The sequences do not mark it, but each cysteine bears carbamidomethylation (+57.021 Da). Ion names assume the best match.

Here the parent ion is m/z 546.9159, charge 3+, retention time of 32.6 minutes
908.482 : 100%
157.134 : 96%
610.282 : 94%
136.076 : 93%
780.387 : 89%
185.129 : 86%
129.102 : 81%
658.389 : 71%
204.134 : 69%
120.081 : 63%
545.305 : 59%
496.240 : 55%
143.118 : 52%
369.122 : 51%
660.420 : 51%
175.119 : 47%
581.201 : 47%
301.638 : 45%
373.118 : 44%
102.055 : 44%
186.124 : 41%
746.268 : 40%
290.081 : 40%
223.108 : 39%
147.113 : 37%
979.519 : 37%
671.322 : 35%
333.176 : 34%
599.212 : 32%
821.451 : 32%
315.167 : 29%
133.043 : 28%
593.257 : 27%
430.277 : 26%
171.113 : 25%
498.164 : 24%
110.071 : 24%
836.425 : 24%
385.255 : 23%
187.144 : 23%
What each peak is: y5+ (610.282) | immonium Y (136.076) | y7+ (780.387) | y1-H2O+ (129.102) | y2+ (204.134) | y4+ (496.240) | b3-H2O+ (369.122) | a1+ (102.055) | y2-H2O+ (186.124) | b6+ (746.268) | y1+ (147.113) | y3+ (333.176) | b5-H2O+ (599.212) | y3-H2O+ (315.167) | immonium C(cam) (133.043) | y5-NH3+ (593.257) | b4-H2O+ (498.164)
Possible peptides: {"EPCETELGLNYEGK": 0.99}
Elemental formula: C69H107N17O27S
Mass error: +1.0 ppm
From protein: Prothrombin (f2.S, Q6DFJ5)
Location: 205-218
Species: Xenopus laevis
Precursor neutral mass: 1637.726 Da
Order taken from the database: E1-E6, G8-L9

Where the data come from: Source organism: Xenopus laevis. Sample conditions: material: calvaria bone (frontoparietal); time: stage NF60 (metamorphic tadpole). Peptides were generated by digestion with trypsin. How were the spectra acquired? On Q Exactive HF-X, using HCD.